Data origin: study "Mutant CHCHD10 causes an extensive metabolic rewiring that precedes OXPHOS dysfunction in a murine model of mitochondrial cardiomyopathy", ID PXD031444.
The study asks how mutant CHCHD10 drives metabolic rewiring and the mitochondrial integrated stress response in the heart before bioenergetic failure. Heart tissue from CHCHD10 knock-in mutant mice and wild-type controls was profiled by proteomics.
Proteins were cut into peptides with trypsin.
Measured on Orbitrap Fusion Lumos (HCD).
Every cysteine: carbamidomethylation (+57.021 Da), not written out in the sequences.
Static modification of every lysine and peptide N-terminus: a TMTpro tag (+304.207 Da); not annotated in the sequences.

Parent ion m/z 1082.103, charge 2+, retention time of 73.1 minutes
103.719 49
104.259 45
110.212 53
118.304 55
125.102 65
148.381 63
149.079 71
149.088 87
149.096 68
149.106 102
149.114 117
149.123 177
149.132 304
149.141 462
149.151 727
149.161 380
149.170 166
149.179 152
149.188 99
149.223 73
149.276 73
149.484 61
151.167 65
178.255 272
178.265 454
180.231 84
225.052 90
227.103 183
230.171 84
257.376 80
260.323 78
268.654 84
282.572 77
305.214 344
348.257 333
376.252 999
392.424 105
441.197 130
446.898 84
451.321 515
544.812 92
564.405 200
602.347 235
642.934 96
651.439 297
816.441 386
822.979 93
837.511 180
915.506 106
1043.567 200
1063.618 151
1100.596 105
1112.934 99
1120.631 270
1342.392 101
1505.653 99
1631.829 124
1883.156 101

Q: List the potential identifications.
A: APEVDVQGPEWSLK, probability 0.99

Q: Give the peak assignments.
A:
mz,ion
305.214,whole tag
348.257,a1
376.252,b1
441.197,int. PEVD
451.321,y1
564.405,y2
602.347,b3
651.439,y3
816.441,b5
837.511,y4
915.506,b6
1043.567,b7
1063.618,y6
1100.596,b8
1120.631,y7

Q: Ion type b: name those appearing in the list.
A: b1, b3, b5, b6, b7 and b8.

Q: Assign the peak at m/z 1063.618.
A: The identity of the m/z 1063.618 peak is y6: the last 6 residues (PEWSLK), charge 1+.